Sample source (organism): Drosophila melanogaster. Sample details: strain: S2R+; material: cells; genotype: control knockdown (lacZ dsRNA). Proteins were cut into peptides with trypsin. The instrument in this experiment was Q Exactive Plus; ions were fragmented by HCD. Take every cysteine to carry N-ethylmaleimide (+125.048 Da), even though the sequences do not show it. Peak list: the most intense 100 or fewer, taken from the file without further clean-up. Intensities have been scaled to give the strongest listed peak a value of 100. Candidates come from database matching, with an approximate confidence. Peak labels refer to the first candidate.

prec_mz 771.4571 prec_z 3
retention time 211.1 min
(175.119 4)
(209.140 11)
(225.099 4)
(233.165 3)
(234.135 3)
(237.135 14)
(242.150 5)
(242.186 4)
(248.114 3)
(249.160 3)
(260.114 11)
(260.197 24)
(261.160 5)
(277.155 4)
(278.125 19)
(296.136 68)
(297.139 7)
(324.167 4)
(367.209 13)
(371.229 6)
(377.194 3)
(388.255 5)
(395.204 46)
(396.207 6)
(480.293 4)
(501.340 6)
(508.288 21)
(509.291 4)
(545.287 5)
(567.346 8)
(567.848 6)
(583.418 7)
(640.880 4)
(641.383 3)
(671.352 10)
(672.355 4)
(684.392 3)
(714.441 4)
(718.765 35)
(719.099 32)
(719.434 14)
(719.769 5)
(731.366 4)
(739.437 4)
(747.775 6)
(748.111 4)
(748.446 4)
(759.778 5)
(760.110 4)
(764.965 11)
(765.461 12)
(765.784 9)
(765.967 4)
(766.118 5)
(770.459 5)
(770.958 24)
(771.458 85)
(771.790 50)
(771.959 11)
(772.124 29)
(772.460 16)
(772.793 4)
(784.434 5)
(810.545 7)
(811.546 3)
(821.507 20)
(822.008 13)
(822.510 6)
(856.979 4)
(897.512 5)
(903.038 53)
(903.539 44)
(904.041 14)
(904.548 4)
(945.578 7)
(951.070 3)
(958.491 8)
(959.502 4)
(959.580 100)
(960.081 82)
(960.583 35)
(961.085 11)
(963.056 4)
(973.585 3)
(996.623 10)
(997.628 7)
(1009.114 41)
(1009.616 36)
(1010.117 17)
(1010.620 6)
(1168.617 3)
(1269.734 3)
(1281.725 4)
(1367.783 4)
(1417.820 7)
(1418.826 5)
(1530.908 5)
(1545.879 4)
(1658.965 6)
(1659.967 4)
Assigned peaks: 260.20 y2 +LK; 388.26 y3 +Q; 501.34 y4 +L; 945.58 y8; 714.44 y12^2; 764.97 y13^2 +T; 821.51 y14^2 +I; 903.04 y15^2 +Y; 959.58 y16^2 +L; 1009.11 y17^2 +V; 718.77 y18^3 +H; 747.78 y19^3 +S; 296.14 b3 +ASH; 395.20 b4 +V; 508.29 b5 +L; 671.35 b6 +Y; 784.43 b7 +I; 1367.78 b12; 684.39 b12^2; 856.98 b15^2 +PFT; 963.06 b17^2 +VL; 242.19 y2-H2O; 371.23 y3-NH3; 951.07 y16-NH3^2; 278.13 b3-H2O; 377.19 b4-H2O; 897.51 b16-H2O^2; 367.21 a4; 480.29 a5; 765.78 precursor-NH3^3; 771.46 precursor^3; 209.14 internal HV-CO; 225.10 internal SH; 237.14 internal HV; 242.15 internal LQ; 249.16 internal LY-CO; 277.16 internal LY; 324.17 internal SHV; 297.14 b3 M+1; 396.21 b4 M+1; 509.29 b5 M+1; 672.36 b6 M+1; 719.10 y18^3 M+1; 719.43 y18^3 M+2; 719.77 y18^3 M+3; 748.11 y19^3 M+1; 748.45 y19^3 M+2; 765.46 y13^2 M+1; 765.97 y13^2 M+2; 766.12 precursor-NH3^3 M+1; 771.79 precursor^3 M+1; 772.12 precursor^3 M+2; 772.46 precursor^3 M+3; 822.01 y14^2 M+1; 822.51 y14^2 M+2; 903.54 y15^2 M+1; 904.04 y15^2 M+2; 904.55 y15^2 M+3; 960.08 y16^2 M+1; 960.58 y16^2 M+2; 961.09 y16^2 M+3; 1009.62 y17^2 M+1; 1010.12 y17^2 M+2; 1010.62 y17^2 M+3
Matches:
1. ASHVLYITNLVRPFTVLQLK [0.99]
Modified residues: none | Elemental formula: C109H178N28O27 | Precursor error: +3.4 ppm | Cleavages seen: 13 of 19